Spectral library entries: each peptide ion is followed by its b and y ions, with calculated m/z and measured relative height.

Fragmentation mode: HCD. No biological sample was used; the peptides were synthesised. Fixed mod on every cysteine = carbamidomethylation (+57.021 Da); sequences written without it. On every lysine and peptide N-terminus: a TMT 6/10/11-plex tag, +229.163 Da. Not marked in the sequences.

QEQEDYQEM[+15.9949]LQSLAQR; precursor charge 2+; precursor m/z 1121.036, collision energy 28
175.119 [250] y1 | 358.229 [250] b1 | 487.271 [500] b2 | 744.373 [250] b4 |
859.399 [1000] b5

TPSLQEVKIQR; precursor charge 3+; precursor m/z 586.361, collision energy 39
175.119 [360] y1 | 303.178 [60] y2 | 331.218 [490] b1 | 387.263 [20] y4^2 |
416.262 [60] y3 | 436.798 [220] y5^2 | 501.319 [40] y6^2 | 515.303 [210] b3 |
565.348 [60] y7^2 | 621.890 [60] y8^2 | 628.387 [180] b4 | 665.406 [80] y9^2 |
671.411 [280] b8^2 | 713.933 [1000] y10^2 | 727.953 [100] b9^2 | 756.445 [100] b5 |
773.519 [50] y4 | 791.982 [190] b10^2 | 872.588 [30] y5 | 885.488 [100] b6 |
1001.630 [50] y6 | 1129.689 [40] y7 | 1242.773 [20] y8 | 1329.805 [10] y9 |
1426.858 [20] y10

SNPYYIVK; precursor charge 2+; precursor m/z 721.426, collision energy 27
317.202 [370] b1 | 376.276 [640] y1 | 431.245 [1000] b2 | 475.344 [430] y2 |
506.307 [30] y6^2 | 528.298 [50] b3 | 563.329 [40] y7^2 | 588.428 [330] y3 |
691.361 [220] b4 | 751.492 [270] y4 | 854.425 [260] b5 | 914.555 [50] y5 |
967.509 [240] b6 | 1011.608 [530] y6 | 1066.577 [250] b7 | 1125.651 [160] y7

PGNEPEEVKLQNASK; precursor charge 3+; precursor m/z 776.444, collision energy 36
376.276 [54] y1 | 384.244 [10] b2 | 463.308 [28] y2 | 498.287 [22] b3 |
534.345 [22] y3 | 623.898 [16] y7^2 | 627.330 [57] b4 | 648.388 [38] y4 |
673.432 [25] y8^2 | 719.901 [48] b9^2 | 737.953 [19] y9^2 | 776.443 [1000] b10^2 |
802.475 [4] y10^2 | 840.472 [26] b11^2 | 851.001 [70] y11^2 | 853.425 [16] b6 |
889.530 [32] y6 | 897.494 [19] b12^2 | 915.522 [13] y12^2 | 933.012 [10] b13^2 |
972.544 [7] y13^2 | 982.468 [25] b7 | 1001.055 [7] y14^2 | 1081.536 [12] b8 |
1246.788 [12] y7 | 1345.857 [4] y8 | 1438.794 [3] b9 | 1700.995 [6] y11 |
1944.080 [3] y13

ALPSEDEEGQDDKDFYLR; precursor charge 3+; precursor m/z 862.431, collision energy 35
175.119 [390] y1 | 288.203 [70] y2 | 301.207 [1000] b1 | 414.291 [820] b2 |
451.266 [70] y3 | 511.344 [20] b3 | 535.813 [350] y6^2 | 593.327 [240] y7^2 |
598.335 [760] y4 | 650.840 [30] y8^2 | 713.362 [60] y5 | 714.870 [20] y9^2 |
727.419 [110] b5 | 743.380 [170] y10^2 | 807.902 [70] y11^2 | 842.446 [290] b6 |
872.423 [160] y12^2 | 929.936 [50] y13^2 | 936.965 [20] b13^2 | 971.488 [90] b7 |
994.478 [200] b14^2 | 1037.974 [40] y15^2 | 1068.013 [40] b15^2 | 1070.620 [130] y6 |
1086.500 [300] y16^2 | 1100.531 [90] b8 | 1143.042 [60] y17^2 | 1149.544 [40] b16^2 |
1157.552 [40] b9 | 1185.646 [70] y7 | 1206.086 [70] b17^2 | 1285.611 [30] b10 |
1300.673 [50] y8 | 1400.638 [70] b11 | 1428.732 [10] y9 | 1485.754 [60] y10 |
1515.665 [100] b12 | 1614.796 [30] y11 | 1743.839 [10] y12 | 1858.866 [20] y13